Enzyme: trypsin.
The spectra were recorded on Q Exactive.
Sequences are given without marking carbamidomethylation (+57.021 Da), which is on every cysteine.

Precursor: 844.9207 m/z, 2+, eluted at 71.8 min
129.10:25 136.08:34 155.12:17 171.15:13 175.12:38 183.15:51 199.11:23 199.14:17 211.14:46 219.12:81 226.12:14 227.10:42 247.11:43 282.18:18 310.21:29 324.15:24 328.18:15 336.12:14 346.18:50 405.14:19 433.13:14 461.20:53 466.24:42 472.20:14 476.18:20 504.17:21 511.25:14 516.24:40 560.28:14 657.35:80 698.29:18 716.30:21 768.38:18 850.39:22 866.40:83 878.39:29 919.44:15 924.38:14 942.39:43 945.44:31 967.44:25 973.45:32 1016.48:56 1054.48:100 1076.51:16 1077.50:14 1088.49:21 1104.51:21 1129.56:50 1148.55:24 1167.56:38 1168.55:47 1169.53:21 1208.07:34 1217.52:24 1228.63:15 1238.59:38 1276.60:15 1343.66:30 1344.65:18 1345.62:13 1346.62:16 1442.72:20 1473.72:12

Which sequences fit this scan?
* M(+15.99)VVDVIACQPAENVK, secure

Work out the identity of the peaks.
y6 657.35 | y8 945.44 | y9 1016.48 | y10 1129.56 | y11 1228.63 | y12 1343.66 | y13 1442.72 | b2 247.11 | b3 346.18 | b4 461.20 | b5 560.28 | y1-H2O 129.10 | y7-NH3 768.38 | b3-CH4SO 282.18 | a2 219.12 | int. DVI 328.18 | int. PAENV 511.25